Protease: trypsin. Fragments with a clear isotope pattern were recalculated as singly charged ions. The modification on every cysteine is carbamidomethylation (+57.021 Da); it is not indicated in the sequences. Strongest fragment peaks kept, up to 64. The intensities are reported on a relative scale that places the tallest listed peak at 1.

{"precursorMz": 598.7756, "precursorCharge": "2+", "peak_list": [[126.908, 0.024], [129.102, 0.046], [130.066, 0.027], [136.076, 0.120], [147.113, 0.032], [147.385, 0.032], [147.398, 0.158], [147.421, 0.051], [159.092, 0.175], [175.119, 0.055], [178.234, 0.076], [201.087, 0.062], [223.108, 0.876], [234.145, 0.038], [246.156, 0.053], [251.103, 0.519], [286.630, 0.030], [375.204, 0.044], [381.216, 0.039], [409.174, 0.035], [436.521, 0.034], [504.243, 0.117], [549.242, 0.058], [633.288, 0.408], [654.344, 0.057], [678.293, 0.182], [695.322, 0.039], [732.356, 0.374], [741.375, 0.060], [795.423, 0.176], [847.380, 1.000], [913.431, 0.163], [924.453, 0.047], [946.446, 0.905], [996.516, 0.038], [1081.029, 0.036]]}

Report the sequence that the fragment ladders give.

The 2+ precursor at m/z 598.7756 corresponds to a neutral mass of 1195.537 Da.

Series: y; read from: C-terminus; start: water plus a proton (19.018):
y1 175.119: +156.101 = R
y2 246.156: +71.037 = A
y3 375.204: +129.048 = E
y4 504.243: +129.039 = E
y5 633.288: +129.045 = E
y6 732.356: +99.068 = V
y7 847.380: +115.024 = D
y8 946.446: +99.066 = V
Final y -> MH+: 250.10 = a mass that would fit S + Y

Combined: <250.10>VDVEEEAR. These steps give only the mass of each gap.

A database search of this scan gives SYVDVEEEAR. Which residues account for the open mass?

- SY: calculated 250.095, observed 250.10
Whole peptide: calculated 1195.536 Da, measured 1195.537.

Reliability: 99%
What each peak is:
y7+ 847.380
y8+ 946.446
a2+ 223.108
b2+ 251.103
y5+ 633.288
y6+ 732.356
Imm-Y 136.076
y4+ 504.243
internal-EA 201.087
y1+ 175.119
y2+ 246.156
y3+ 375.204